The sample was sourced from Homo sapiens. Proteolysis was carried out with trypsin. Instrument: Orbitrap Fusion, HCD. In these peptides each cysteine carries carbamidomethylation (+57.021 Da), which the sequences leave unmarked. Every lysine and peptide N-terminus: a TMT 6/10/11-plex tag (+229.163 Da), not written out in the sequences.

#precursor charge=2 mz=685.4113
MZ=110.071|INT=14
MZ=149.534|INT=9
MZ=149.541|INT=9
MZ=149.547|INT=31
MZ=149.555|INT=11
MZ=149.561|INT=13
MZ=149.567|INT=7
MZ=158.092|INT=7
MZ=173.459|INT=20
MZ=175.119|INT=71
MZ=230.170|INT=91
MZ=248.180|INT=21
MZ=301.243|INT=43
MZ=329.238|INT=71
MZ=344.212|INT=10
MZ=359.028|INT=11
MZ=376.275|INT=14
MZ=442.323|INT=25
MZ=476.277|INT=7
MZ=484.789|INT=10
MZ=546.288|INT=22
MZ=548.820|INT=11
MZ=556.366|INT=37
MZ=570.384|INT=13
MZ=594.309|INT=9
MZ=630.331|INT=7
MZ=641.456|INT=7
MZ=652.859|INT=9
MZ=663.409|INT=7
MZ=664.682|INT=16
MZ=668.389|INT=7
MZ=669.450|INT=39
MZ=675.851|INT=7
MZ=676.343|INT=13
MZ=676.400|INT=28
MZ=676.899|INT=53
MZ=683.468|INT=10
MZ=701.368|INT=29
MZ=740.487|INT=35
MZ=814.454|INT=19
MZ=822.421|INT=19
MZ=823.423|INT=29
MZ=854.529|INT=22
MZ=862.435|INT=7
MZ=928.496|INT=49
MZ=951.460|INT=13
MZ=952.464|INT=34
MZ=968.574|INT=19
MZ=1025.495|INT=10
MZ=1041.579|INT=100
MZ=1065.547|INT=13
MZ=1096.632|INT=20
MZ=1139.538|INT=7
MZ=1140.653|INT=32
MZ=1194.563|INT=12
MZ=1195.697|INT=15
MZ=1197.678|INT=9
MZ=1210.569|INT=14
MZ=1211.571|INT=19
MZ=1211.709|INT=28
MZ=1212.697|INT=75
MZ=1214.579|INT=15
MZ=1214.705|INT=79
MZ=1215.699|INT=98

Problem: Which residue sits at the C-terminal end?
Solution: Arginine (R).

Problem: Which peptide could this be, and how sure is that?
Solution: VLNLANNQVR, secure, 99%

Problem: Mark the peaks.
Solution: 175.119 (y1), 630.331 (y5), 701.368 (y6), 814.454 (y7), 928.496 (y8), 1041.579 (y9), 329.238 (b1), 442.323 (b2), 556.366 (b3), 669.450 (b4), 740.487 (b5), 854.529 (b6), 968.574 (b7), 1096.632 (b8), 1195.697 (b9), 158.092 (y1-NH3), 301.243 (a1), 641.456 (a4), 676.400 (precursor-H2O++), 676.899 (precursor-NH3++), 230.170 (tag ion)

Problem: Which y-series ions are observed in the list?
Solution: y1, y5, y6, y7, y8 and y9.

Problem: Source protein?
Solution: Dynein regulatory complex subunit 5 (TCTE1, Q5JU00), residues 338 to 347.

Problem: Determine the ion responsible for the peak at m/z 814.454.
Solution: Ion y7 is the peak at m/z 814.454: the last 7 residues (LANNQVR), charge 1+.